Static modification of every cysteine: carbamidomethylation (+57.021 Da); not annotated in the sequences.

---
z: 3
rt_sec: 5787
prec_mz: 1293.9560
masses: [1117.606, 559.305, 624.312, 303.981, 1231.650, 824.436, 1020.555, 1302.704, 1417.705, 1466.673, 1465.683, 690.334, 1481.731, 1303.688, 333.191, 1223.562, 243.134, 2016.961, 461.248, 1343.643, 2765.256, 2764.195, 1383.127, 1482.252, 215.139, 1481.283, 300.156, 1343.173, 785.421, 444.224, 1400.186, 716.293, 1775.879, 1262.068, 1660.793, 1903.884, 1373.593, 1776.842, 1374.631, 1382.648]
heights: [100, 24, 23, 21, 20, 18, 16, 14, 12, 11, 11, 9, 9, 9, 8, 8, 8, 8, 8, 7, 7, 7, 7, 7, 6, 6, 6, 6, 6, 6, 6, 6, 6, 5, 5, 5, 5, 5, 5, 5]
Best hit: IEGFDGNWYLNRPNVQLTCNADANPPVTVYQWK
ID confidence: near certain
PTMs: only the fixed ones
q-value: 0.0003
Measured neutral mass: 3878.846 Da
What each peak is:
m/z 333.191: y2
m/z 461.248: y3
m/z 624.312: y4
m/z 824.436: y6
m/z 1020.555: y8
m/z 1117.606: y9
m/z 559.305: y9++
m/z 1231.650: y10
m/z 1302.704: y11
m/z 1417.705: y12
m/z 1343.173: y23++
m/z 243.134: b2
m/z 300.156: b3
m/z 1465.683: b12
m/z 1775.879: b15
m/z 1903.884: b16
m/z 2016.961: b17
m/z 444.224: y3-NH3
m/z 716.293: b7-NH3
m/z 1223.562: b21-NH3++
m/z 1373.593: b24-NH3++
m/z 215.139: a2

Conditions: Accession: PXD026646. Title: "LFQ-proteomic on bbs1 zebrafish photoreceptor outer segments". The specimen is from Danio rerio. Sample details: material: photoreceptor outer segments (retina); genotype: wild type sibling; time: adult, 5 months; extract: sucrose gradient enriched outer segments. The peptides come from proteins digested with trypsin. Instrument and fragmentation method: Q Exactive HF, HCD.